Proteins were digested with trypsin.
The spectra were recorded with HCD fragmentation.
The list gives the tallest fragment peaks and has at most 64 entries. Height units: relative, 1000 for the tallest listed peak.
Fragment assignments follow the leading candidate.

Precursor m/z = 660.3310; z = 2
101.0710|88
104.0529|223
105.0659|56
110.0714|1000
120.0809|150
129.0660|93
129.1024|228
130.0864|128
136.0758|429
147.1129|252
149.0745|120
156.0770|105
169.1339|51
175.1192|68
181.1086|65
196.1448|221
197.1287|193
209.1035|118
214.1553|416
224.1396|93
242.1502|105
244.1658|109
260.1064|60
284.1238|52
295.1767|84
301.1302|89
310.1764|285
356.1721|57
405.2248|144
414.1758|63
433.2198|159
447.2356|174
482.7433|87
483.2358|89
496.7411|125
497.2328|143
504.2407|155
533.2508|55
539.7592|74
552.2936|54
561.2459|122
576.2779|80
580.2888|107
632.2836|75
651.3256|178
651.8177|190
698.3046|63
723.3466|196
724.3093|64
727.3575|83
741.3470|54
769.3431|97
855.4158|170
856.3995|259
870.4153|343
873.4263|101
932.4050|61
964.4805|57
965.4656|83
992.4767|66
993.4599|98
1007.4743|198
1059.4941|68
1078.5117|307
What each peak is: y(1) (147.1129), y(2) (310.1764), y(3) (447.2356), y(4) (576.2779), y(5) (723.3466), y(6) (870.4153), y(7) (1007.4743), y(7)++ (504.2407), y(8) (1078.5117), y(8)++ (539.7592), b(2) (242.1502), b(7) (873.4263), y(1)-H2O (129.1024), y(1)-NH3 (130.0864), b(2)-H2O (224.1396), b(3)-H2O (295.1767), b(4)-NH3 (433.2198), b(5)-NH3 (580.2888), b(6)-NH3 (727.3575), b(7)-H2O (855.4158), b(7)-NH3 (856.3995), b(8)-H2O (992.4767), b(8)-NH3 (993.4599), b(8)-H2O++ (496.7411), b(8)-NH3++ (497.2328), a(1) (101.0710), a(2) (214.1553), p-H2O++ (651.3256), p-NH3++ (651.8177), AH-CO internal (181.1086), AH internal (209.1035), HY internal (301.1302), AHF internal (356.1721), FEH internal (414.1758), HFFE internal (561.2459), imm. H (110.0714), imm. F (120.0809), imm. Y (136.0758)
Proposed peptide: QIAHFFEHYK
Est. probability: 0.99
PTMs: none; Theoretical neutral mass: 1318.6459 Da; Precursor mass error: +1.2 ppm; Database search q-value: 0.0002; Observed mass: 1318.647 Da; Peptide ends: one end was not made by the enzyme